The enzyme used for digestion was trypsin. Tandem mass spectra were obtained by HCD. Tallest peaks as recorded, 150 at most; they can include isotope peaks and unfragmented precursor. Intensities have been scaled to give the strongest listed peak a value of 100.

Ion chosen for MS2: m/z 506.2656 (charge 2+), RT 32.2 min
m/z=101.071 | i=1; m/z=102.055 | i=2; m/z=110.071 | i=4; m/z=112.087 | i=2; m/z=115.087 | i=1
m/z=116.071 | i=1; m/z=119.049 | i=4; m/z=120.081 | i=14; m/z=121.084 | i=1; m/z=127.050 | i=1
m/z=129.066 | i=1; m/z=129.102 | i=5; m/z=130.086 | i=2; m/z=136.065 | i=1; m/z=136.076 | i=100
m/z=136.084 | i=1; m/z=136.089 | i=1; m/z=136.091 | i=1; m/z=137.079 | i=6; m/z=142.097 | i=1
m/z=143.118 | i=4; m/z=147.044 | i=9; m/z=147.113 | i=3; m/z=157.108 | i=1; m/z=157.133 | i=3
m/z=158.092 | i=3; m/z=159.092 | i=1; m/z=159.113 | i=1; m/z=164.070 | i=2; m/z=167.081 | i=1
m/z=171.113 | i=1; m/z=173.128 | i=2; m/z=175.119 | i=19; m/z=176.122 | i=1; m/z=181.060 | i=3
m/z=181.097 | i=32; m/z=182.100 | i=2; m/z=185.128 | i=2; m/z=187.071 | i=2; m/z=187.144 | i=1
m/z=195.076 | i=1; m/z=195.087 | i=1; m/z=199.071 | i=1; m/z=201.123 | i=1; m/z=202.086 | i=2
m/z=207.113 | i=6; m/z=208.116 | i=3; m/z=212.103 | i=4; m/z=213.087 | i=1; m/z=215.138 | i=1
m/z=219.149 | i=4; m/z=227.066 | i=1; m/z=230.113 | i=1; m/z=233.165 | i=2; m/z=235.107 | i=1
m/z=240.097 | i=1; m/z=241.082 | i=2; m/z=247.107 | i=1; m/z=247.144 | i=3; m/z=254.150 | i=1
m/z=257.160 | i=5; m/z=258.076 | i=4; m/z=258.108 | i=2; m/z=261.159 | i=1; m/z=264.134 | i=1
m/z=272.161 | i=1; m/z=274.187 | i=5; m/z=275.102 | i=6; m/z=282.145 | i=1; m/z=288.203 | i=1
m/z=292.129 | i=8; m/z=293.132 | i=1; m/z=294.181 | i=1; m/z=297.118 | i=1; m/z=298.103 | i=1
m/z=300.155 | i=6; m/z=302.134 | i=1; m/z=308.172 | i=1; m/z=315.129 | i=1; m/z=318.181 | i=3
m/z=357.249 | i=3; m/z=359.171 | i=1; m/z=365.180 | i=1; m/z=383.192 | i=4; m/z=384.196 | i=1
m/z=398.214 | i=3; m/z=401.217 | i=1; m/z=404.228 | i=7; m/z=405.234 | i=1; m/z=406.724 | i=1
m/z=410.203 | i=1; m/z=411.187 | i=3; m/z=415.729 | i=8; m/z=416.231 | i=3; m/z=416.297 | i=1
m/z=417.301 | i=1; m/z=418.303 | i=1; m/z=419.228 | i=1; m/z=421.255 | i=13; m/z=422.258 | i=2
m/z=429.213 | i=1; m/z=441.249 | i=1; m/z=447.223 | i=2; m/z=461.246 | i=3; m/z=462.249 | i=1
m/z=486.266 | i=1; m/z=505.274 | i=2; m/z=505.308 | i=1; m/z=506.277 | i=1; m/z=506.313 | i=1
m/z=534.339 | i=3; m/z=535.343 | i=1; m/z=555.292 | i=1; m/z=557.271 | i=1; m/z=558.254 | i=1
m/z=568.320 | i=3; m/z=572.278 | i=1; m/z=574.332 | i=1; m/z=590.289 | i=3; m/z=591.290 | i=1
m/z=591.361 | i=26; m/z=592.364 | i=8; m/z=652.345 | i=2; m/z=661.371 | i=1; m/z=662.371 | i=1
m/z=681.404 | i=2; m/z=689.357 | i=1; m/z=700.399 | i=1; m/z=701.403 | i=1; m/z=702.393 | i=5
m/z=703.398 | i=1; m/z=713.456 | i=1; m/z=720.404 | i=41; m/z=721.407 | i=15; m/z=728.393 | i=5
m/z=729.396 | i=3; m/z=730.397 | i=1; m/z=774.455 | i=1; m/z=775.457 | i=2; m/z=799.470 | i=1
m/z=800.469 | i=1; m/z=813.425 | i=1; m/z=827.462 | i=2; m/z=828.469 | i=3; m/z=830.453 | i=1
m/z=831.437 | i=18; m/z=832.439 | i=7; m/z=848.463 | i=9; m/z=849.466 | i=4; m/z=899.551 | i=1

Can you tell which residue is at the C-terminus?
R, arginine.

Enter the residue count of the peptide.
The peptide has 8 residues.

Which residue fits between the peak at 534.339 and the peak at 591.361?
The residue matching the gap of 57.022 is glycine (G), residue mass 57.021.

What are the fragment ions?
136.076 imm(Y); 720.404 y6; 591.361 y5; 175.119 y1; 831.437 y7-NH3; 721.407 y6 isotope; 120.081 imm(F); 421.255 y3; 848.463 y7; 415.729 y7-H2O^2+; 292.129 b2; 592.364 y5 isotope; 832.439 y7-NH3 isotope; 404.228 y3-NH3; 275.102 b2-NH3; 300.155 int. EGI; 257.160 y2-NH3; 702.393 y6-H2O; 274.187 y2; 219.149 int. FV-CO; 849.466 y7 isotope; 143.118 int. GI-CO; 247.144 int. FV; 158.092 y1-NH3; 318.181 int. GIF; 416.231 y7-H2O^2+ isotope; 534.339 y4; 233.165 int. IF-CO; 102.055 imm(E); 422.258 y3 isotope; 187.071 int. EG; 447.223 int. EGIF; 258.108 int. QE; 112.087 imm(R-NH3); 101.071 imm(Q); 230.113 int. QE-CO; 703.398 y6-H2O isotope; 264.134 a2; 240.097 int. QE-H2O; 261.159 int. IF; 830.453 y7-H2O; 405.234 y3-NH3 isotope; 176.122 y1 isotope; 293.132 b2 isotope; 315.129 int. QEG; 171.113 int. GI; 574.332 y5-NH3; 121.084 imm(F) isotope; 157.108 y1-H2O; 535.343 y4 isotope; 282.145 int. EGI-H2O; 297.118 int. QEG-H2O

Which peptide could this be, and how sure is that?
1. YQEGIFVR [99%]

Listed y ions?
y1, y2, y3, y4, y5, y6 and y7.